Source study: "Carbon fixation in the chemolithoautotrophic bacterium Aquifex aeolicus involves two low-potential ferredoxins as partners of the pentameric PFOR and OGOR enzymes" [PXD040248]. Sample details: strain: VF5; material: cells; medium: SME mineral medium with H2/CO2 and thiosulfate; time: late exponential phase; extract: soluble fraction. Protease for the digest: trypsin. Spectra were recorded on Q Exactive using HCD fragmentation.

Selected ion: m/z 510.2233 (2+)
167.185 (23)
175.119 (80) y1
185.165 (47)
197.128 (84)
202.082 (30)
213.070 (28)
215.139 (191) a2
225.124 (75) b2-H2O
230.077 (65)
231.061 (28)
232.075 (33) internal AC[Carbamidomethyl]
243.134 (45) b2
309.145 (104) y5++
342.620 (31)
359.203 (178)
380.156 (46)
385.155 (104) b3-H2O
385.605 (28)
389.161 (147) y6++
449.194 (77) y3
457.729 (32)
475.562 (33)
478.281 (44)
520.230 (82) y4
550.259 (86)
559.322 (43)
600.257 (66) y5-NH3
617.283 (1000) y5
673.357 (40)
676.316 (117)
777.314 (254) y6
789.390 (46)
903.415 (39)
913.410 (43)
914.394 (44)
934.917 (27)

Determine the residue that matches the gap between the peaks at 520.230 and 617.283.
Spacing 97.053 -> proline (P), residue mass 97.053.

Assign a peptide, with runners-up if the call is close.
ELC[Carbamidomethyl]PAC[Carbamidomethyl]NR (99%)

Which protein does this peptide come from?
Uncharacterized protein aq_1324 (aq_1324, O67344), residues 11 to 18.

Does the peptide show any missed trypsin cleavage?
No.